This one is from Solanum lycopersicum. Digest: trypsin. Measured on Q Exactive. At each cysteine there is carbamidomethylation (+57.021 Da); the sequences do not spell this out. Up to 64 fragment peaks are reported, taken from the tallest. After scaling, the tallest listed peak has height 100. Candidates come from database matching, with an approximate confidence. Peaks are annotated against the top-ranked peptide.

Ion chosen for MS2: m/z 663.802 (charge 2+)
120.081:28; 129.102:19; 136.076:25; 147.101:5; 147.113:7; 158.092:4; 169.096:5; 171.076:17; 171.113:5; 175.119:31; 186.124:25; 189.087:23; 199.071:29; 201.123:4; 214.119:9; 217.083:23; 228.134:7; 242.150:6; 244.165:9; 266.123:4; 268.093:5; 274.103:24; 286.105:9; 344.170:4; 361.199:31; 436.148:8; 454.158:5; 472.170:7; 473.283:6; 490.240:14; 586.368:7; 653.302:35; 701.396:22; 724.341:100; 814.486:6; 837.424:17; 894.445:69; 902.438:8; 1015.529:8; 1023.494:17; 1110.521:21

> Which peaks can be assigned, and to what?
136.076 = Y immonium, 158.092 = y1-NH3, 171.113 = internal GI, 175.119 = y1, 189.087 = a2, 199.071 = b2-H2O, 217.083 = b2, 242.150 = internal GIA, 274.103 = internal SEG, 286.105 = b3-H2O, 344.170 = y2-NH3, 361.199 = y2, 472.170 = b5-H2O, 490.240 = y3, 653.302 = y4, 724.341 = y5, 837.424 = y6, 894.445 = y7, 1023.494 = y8, 1110.521 = y9

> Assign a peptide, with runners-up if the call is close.
ESSEGIAYEWR (confidence 99%)

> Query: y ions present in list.
y1, y2, y3, y4, y5, y6, y7, y8 and y9.

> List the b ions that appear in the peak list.
b2.